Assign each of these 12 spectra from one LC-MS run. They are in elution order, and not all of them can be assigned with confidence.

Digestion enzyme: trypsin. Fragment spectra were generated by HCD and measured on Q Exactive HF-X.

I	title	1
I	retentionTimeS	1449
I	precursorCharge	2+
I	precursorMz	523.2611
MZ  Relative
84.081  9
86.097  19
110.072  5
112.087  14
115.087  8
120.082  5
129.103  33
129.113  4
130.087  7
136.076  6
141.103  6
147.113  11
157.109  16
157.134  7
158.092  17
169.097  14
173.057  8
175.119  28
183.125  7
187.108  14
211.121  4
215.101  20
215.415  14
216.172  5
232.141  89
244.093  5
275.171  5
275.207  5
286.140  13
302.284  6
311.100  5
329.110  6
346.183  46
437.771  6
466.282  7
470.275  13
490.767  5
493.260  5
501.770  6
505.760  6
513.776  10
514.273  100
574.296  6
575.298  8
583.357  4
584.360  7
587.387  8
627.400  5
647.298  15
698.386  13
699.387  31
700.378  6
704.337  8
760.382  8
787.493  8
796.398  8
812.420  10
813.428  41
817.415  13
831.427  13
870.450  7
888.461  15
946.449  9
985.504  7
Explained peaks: nothing assigned
Sequence: unidentified

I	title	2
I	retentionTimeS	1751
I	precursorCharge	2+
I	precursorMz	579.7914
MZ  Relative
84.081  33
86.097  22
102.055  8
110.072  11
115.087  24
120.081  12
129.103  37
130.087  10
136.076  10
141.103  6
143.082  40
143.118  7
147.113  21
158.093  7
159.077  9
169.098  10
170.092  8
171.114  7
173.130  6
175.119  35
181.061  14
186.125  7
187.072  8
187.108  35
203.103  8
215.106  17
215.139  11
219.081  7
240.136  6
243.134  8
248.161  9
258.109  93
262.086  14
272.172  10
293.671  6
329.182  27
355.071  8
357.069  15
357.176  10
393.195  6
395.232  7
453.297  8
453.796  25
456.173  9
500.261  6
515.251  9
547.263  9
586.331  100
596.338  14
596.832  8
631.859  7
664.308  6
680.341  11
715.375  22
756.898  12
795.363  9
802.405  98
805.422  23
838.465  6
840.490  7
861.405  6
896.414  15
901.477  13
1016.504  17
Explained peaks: 175.119 (y1); 586.331 (y5); 293.671 (y5++); 715.375 (y6); 802.405 (y7); 901.477 (y8); 1016.504 (y9); 143.082 (b2); 258.109 (b3); 357.176 (b4); 158.093 (y1-NH3); 393.195 (y7-NH3++); 115.087 (a2); 329.182 (a4); 159.077 (internal-AN[Deamidated]-CO); 169.098 (internal-VS-H2O); 187.072 (internal-AN[Deamidated]); 187.108 (internal-VS); 102.055 (E immonium)
Sequence: AAN[Deamidated]VSEPTVNR 99%
Mods: deamidation on N3 | Calculated monoisotopic mass: 1157.5677 Da | Share of listed intensity explained: 52% | Stretches of unproven order: P7-N10

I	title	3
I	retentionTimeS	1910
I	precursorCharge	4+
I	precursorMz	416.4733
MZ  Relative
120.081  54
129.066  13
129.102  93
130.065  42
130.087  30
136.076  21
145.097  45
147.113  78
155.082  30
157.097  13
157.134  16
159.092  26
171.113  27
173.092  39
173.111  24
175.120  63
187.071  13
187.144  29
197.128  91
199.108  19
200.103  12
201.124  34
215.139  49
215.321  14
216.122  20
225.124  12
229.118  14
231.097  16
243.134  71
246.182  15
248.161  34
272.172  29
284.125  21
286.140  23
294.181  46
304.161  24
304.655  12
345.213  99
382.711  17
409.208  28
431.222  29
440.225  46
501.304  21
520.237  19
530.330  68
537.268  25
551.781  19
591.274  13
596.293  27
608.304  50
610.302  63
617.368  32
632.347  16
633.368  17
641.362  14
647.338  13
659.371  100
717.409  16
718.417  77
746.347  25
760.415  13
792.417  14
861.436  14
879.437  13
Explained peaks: 147.113 (y1); 248.161 (y2); 345.213 (y3); 173.111 (y3++); 501.304 (y5); 596.293 (b6); 792.417 (b8); 879.437 (b9); 440.225 (b9++); 610.302 (b12++); 129.102 (y1-H2O); 130.087 (y1-NH3); 861.436 (b9-H2O); 431.222 (b9-H2O++); 159.092 (W immonium)
Sequence: TSGGRHPVSPWGVPTK 75%

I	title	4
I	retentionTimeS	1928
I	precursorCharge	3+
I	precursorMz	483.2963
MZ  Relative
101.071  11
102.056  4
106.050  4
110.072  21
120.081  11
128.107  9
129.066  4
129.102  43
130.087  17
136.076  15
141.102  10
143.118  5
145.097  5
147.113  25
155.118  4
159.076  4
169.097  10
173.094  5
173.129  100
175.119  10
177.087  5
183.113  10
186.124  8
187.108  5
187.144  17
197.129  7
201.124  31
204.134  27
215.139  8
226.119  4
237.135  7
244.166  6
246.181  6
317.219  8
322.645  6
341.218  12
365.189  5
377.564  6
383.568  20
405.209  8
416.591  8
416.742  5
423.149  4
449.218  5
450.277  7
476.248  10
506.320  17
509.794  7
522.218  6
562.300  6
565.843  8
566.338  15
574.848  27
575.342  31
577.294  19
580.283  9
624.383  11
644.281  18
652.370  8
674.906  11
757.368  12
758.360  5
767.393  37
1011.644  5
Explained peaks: 147.113 (y1); 204.134 (y2); 317.219 (y3); 506.320 (y10++); 574.848 (y11++); 383.568 (y11+++); 624.383 (y12++); 416.591 (y12+++); 674.906 (y13++); 450.277 (y13+++); 201.124 (b2); 509.794 (b10++); 566.338 (b11++); 129.102 (y1-H2O); 130.087 (y1-NH3); 186.124 (y2-H2O); 187.108 (y2-NH3); 565.843 (y11-H2O++); 183.113 (b2-H2O); 173.129 (a2); 145.097 (internal-TA-CO); 173.094 (internal-TA); 237.135 (internal-VH); 110.072 (H immonium)
Sequence: VTVHTARPGVIIGK 75%

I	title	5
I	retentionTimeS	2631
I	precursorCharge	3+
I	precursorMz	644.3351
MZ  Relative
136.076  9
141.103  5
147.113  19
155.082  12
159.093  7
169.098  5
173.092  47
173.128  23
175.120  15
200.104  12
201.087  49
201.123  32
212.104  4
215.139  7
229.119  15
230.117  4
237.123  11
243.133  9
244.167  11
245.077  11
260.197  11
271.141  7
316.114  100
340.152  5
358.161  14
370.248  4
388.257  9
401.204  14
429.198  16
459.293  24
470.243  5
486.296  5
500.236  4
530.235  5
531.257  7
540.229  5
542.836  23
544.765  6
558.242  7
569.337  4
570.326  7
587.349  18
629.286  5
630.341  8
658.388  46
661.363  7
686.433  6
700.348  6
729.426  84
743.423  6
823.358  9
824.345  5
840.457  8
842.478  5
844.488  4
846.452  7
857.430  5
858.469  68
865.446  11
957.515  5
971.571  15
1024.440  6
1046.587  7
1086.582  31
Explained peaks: 175.120 (y1); 531.257 (y5); 630.341 (y6); 743.423 (y7); 842.478 (y8); 957.515 (y9); 865.446 (y16++); 201.123 (b2); 544.765 (b10++); 429.198 (b8-NH3++); 173.128 (a2)
Sequence: TVLDNHGHVDVLVNNAGR at M+1 85%
Mods: none | Calculated monoisotopic mass: 1928.9817 Da | Share of listed intensity explained: 14% | Stretches of unproven order: T1-V2, L3-V9, N14-G17

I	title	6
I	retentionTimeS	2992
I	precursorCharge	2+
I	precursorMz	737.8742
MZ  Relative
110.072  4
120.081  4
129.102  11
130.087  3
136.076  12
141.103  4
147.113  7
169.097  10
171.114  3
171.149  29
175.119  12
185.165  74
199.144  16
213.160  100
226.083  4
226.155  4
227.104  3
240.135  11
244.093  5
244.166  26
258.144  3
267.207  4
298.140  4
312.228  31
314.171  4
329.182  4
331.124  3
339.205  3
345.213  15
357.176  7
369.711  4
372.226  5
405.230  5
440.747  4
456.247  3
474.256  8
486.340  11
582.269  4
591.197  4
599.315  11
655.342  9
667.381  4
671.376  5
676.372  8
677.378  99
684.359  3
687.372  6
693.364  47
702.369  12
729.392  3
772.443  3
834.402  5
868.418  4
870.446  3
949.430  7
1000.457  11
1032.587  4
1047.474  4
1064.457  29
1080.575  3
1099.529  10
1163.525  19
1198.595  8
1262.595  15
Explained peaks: nothing assigned
Sequence: not identified

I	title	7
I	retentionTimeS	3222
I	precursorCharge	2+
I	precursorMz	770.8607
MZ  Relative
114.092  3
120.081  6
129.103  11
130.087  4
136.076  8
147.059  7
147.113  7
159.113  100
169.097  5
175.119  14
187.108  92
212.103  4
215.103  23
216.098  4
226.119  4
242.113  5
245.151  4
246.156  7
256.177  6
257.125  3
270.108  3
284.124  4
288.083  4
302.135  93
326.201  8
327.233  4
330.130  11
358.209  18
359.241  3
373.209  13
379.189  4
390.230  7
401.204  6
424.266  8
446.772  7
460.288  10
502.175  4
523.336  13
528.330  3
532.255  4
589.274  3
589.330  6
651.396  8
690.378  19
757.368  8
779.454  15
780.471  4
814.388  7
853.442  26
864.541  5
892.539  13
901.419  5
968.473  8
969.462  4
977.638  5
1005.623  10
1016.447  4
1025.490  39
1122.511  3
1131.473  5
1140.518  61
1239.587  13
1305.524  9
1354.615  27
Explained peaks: 175.119 (y1); 246.156 (y2); 359.241 (y3); 460.288 (y4); 589.330 (y5); 690.378 (y6); 853.442 (y7); 968.473 (y8); 1025.490 (y9); 1140.518 (y10); 1239.587 (y11); 1354.615 (y12); 187.108 (b2); 302.135 (b3); 401.204 (b4); 1122.511 (y10-H2O); 169.097 (b2-H2O); 284.124 (b3-H2O); 159.113 (a2); 373.209 (a4); 215.103 (internal-VD); 288.083 (internal-DGD); 330.130 (internal-DVD); 136.076 (Y immonium)
Sequence: SVDVDGDYTETLAR 75%

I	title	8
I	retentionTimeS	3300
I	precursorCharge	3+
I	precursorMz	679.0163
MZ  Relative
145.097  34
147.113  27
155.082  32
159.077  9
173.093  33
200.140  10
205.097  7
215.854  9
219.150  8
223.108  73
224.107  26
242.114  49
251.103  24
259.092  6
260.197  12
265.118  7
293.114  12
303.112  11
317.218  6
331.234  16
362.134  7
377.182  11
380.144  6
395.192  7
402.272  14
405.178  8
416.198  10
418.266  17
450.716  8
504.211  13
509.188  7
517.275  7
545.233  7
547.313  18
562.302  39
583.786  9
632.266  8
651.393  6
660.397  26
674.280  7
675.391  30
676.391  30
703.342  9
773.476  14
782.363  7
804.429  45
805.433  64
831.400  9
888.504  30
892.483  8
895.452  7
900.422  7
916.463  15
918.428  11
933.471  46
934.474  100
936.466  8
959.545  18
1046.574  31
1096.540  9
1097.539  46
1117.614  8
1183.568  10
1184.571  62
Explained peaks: nothing assigned
Sequence: no reliable match

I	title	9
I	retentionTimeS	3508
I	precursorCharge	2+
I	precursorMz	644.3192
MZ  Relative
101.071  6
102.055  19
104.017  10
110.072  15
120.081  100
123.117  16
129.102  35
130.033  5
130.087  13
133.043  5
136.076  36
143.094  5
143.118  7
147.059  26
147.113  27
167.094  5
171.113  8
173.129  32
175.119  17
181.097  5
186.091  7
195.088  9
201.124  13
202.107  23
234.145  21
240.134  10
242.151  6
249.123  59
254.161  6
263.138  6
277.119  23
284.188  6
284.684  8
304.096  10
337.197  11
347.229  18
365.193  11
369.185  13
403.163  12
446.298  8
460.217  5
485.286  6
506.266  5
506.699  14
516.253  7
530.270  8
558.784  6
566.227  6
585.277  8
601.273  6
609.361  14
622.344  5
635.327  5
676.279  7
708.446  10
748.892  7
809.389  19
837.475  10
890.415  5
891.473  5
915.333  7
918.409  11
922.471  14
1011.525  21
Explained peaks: 147.113 (y1); 234.145 (y2); 347.229 (y3); 446.298 (y4); 609.361 (y5); 837.475 (y7); 1011.525 (y8); 506.266 (y8++); 277.119 (b2); 129.102 (y1-H2O); 130.087 (y1-NH3); 249.123 (a2); 173.129 (internal-LS-CO); 201.124 (internal-LS); 263.138 (internal-VY); 304.096 (internal-EC[Propionamide]); 403.163 (internal-C[Propionamide]EV); 566.227 (internal-C[Propionamide]EVY); 102.055 (E immonium); 120.081 (F immonium); 136.076 (Y immonium)
Sequence: FEC[Propionamide]EVYVLSK 90%
Mods: propionamide on C3 | Calculated monoisotopic mass: 1286.6217 Da | Share of listed intensity explained: 55% | Stretches of unproven order: F1-E2, E4-V5

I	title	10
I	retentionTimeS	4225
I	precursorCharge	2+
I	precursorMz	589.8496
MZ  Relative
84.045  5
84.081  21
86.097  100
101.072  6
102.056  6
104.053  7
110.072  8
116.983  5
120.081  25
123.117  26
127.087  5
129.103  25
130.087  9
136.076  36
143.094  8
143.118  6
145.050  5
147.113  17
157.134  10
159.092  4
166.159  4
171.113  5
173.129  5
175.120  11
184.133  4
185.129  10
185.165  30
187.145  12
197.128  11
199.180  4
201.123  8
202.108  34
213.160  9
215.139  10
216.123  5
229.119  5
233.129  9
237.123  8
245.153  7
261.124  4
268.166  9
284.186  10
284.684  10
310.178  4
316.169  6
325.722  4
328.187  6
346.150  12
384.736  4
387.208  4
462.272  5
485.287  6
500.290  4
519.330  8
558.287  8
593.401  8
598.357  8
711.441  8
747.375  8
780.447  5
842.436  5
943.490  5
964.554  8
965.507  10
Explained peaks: 147.113 (y1); 519.330 (y4); 780.447 (y6); 964.554 (y8); 215.139 (b2); 129.103 (y1-H2O); 130.087 (y1-NH3); 197.128 (b2-H2O); 268.166 (b3-H2O); 187.145 (a2); 84.081 (K-NH3 immonium); 86.097 (L/I immonium); 120.081 (F immonium)
Sequence: LTALNFPFKK 60%

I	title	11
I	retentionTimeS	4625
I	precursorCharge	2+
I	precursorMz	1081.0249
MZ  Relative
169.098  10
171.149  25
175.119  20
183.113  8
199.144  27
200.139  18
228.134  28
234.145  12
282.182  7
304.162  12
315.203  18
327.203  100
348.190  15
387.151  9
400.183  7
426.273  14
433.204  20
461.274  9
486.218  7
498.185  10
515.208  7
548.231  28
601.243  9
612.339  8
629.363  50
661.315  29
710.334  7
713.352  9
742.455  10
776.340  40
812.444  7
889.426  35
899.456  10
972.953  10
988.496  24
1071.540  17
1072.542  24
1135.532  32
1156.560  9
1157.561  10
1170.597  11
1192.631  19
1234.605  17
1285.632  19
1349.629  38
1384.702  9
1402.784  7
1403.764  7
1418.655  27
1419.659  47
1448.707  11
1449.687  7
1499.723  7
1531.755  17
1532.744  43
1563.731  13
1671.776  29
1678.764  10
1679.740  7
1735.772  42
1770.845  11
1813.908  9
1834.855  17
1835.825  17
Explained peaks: 175.119 (y1); 304.162 (y2); 433.204 (y3); 548.231 (y4); 661.315 (y5); 776.340 (y6); 889.426 (y7); 988.496 (y8); 199.144 (b2); 327.203 (b3); 426.273 (b4); 713.352 (b7); 171.149 (a2); 387.151 (internal-VGDD); 400.183 (internal-QVGD)
Sequence: VVQVGDDVEVMVLDIDEER at M+2 90%
Mods: none | Calculated monoisotopic mass: 2158.0464 Da | Share of listed intensity explained: 34% | Stretches of unproven order: G5-D7, V8-M11

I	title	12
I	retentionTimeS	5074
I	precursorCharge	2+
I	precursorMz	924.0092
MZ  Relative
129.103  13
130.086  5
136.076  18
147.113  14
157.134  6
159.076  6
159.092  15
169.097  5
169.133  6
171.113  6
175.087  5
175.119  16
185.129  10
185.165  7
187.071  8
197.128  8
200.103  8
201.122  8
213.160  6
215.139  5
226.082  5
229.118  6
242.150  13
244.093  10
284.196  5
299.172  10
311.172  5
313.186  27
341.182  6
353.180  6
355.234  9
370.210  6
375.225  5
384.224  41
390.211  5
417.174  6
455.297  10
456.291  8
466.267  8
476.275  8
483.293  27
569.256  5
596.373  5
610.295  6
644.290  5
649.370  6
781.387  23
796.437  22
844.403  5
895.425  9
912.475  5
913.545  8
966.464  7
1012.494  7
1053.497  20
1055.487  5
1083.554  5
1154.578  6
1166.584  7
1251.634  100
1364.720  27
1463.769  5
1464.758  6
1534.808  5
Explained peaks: nothing assigned
Sequence: none found